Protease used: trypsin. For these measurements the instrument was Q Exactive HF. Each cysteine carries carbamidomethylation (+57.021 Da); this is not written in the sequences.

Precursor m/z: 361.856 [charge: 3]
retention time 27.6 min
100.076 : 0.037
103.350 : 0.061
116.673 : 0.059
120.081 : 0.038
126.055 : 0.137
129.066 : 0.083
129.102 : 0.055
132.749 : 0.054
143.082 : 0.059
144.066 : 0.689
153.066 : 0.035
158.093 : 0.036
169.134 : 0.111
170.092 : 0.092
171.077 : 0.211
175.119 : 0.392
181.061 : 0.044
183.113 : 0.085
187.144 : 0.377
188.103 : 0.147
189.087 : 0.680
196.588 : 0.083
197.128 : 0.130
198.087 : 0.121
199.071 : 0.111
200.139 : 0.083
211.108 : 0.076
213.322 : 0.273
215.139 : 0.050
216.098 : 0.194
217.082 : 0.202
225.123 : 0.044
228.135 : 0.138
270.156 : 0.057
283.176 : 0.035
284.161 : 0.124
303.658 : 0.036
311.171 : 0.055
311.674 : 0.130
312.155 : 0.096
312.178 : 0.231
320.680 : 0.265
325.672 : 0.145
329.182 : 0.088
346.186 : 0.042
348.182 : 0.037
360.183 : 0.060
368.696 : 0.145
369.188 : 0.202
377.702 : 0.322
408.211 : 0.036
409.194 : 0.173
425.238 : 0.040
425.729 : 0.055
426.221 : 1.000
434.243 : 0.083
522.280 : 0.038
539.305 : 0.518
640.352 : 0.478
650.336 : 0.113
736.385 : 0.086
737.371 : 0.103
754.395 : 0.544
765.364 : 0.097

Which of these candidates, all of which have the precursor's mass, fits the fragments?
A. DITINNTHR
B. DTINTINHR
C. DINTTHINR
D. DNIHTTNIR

B. Count the b and y ions that match: 4 for A, 11 for B, 5 for C and 1 for D.

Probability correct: 0.99
Peak annotations:
y1-NH3: 158.09
y1: 175.12
internal TI-CO: 187.14
internal NT-CO: 188.10
a2: 189.09
internal TI-H2O: 197.13
internal NT-H2O: 198.09
b2-H2O: 199.07
internal IN-CO: 200.14
internal TI: 215.14
internal NT: 216.10
b2: 217.08
internal IN: 228.14
y4++: 270.16
internal TIN-H2O: 311.17
y5-H2O++: 311.67
b3-H2O: 312.16
y2: 312.18
y5++: 320.68
internal TIN: 329.18
y6-H2O++: 368.70
y6-NH3++: 369.19
y6++: 377.70
y3-H2O: 408.21
y3-NH3: 409.19
y7-H2O++: 425.24
y7-NH3++: 425.73
y3: 426.22
y7++: 434.24
y4-NH3: 522.28
y4: 539.31
y5: 640.35
y6-H2O: 736.39
y6-NH3: 737.37
y6: 754.40